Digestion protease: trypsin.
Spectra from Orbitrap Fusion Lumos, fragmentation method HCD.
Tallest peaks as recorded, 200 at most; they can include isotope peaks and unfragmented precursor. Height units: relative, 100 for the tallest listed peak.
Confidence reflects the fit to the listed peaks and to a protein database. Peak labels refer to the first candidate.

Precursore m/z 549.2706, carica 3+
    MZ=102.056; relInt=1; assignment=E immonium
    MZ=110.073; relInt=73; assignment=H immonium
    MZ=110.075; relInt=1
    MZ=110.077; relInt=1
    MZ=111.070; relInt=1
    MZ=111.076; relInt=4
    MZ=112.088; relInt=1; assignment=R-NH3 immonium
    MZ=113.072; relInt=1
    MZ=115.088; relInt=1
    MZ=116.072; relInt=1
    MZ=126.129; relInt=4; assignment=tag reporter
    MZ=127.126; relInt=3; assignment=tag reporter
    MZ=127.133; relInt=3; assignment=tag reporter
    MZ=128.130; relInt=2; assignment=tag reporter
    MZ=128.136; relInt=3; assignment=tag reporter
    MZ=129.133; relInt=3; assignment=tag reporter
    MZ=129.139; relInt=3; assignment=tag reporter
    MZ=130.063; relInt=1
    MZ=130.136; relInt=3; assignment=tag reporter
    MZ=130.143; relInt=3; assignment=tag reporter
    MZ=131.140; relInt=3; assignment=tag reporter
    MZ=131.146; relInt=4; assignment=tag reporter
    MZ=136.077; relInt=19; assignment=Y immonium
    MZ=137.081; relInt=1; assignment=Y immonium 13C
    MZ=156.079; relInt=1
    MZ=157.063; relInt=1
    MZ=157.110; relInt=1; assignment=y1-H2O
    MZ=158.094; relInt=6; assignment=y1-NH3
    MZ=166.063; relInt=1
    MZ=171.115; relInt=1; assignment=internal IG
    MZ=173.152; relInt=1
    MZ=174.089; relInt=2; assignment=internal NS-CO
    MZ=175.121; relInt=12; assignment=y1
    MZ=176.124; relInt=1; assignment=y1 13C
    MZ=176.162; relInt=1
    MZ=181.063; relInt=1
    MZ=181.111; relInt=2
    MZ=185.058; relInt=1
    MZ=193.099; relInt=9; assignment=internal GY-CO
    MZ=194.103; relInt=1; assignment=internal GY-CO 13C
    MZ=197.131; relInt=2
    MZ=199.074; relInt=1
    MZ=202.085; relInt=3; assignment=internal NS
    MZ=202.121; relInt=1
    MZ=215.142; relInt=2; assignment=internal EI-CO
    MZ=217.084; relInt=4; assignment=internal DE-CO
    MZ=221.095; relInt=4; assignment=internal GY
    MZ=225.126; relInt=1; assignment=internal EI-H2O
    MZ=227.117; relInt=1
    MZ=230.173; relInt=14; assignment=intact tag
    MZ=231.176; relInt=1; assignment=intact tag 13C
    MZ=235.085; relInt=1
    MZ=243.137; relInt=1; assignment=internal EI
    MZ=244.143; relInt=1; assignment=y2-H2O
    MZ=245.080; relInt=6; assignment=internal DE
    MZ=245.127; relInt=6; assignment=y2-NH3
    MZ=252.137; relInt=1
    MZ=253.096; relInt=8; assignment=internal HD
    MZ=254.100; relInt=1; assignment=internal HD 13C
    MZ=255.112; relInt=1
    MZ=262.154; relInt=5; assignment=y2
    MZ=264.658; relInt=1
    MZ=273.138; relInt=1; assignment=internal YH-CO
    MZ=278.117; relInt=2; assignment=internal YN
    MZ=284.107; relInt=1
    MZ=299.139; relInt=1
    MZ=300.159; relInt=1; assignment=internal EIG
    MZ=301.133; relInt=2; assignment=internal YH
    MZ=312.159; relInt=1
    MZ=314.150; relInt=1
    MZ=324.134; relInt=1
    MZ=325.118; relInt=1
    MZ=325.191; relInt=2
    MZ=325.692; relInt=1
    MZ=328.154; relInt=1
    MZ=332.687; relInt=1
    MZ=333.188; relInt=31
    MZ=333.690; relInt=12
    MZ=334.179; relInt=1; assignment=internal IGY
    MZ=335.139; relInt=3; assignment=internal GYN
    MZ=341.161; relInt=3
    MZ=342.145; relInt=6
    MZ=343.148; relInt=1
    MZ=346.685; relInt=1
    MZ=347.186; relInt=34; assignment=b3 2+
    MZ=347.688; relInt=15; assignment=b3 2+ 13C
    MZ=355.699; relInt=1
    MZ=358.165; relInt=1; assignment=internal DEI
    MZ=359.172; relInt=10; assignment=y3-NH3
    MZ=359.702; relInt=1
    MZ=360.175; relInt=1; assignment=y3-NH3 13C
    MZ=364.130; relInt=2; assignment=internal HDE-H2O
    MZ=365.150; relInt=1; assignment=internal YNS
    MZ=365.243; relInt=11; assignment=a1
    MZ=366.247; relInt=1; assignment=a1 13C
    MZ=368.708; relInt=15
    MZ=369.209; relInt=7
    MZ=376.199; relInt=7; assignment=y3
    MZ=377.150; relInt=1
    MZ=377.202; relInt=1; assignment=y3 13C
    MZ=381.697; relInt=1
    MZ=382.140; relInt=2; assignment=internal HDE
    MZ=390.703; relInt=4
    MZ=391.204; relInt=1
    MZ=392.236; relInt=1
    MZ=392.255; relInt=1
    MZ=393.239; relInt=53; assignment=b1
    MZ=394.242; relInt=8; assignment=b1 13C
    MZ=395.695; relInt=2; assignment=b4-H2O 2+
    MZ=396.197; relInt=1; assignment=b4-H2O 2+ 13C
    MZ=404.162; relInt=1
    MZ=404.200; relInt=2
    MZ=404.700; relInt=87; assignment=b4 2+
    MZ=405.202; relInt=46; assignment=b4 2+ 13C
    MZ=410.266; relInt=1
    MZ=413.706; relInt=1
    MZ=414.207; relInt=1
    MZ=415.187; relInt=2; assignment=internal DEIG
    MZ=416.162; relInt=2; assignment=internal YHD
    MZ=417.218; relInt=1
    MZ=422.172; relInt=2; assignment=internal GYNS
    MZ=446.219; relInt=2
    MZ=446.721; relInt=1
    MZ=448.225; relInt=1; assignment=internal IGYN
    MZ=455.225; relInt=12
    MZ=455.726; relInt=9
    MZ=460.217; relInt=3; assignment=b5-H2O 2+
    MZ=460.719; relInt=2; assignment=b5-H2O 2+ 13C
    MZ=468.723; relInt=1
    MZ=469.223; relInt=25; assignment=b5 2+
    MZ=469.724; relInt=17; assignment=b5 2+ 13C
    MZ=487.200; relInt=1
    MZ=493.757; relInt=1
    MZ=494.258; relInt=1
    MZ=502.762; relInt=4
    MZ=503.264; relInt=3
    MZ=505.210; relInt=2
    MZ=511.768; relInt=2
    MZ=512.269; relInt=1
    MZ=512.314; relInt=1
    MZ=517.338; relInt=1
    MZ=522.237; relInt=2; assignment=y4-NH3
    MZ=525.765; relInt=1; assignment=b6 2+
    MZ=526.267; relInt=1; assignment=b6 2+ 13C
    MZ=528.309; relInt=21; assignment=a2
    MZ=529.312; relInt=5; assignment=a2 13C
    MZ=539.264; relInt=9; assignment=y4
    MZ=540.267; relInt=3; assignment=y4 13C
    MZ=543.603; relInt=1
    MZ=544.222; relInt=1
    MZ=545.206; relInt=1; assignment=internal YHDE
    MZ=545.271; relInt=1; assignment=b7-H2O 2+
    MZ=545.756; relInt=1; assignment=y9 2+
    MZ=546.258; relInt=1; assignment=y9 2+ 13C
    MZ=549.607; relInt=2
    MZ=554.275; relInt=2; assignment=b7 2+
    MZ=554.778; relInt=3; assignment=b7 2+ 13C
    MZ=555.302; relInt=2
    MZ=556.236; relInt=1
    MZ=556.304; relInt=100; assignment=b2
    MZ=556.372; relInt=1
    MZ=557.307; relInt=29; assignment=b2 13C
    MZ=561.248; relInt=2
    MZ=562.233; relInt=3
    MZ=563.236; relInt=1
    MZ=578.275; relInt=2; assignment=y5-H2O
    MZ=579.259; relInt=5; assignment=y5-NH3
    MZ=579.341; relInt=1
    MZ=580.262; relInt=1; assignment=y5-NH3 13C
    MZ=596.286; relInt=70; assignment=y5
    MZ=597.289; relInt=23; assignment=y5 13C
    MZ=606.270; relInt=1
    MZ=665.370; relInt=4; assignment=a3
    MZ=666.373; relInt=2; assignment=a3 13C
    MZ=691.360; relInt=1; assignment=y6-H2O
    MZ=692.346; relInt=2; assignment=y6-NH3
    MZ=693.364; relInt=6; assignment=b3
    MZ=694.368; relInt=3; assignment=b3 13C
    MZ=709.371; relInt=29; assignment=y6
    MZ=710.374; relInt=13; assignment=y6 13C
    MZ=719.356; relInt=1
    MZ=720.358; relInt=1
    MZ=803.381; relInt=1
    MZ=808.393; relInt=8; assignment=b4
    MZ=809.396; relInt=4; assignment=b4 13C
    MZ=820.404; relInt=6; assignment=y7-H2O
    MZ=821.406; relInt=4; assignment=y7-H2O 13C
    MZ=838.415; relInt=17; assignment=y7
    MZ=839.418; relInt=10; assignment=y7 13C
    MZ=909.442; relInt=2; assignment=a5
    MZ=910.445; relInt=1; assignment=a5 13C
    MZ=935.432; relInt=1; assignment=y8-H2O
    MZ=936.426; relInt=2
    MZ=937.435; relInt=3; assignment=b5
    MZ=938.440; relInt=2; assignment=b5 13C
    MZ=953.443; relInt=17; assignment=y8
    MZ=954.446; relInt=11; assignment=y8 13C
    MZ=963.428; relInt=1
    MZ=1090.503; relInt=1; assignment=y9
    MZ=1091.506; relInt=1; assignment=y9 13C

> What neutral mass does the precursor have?
Applying (m/z − 1.00728) × 3 yields 1644.790 Da.

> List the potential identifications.
[+229.1629]-YYHDEIGYNSR
Chance of being right: 0.99

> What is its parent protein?
Glutamine--scyllo-inositol transaminase (Dhaf_4493, B8FWJ6), residues 220 to 230.

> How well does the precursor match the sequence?
Calc. m/z 549.2651, error +10.0 ppm.

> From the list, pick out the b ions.
b1, b2, b3, b4, b5, b6 and b7.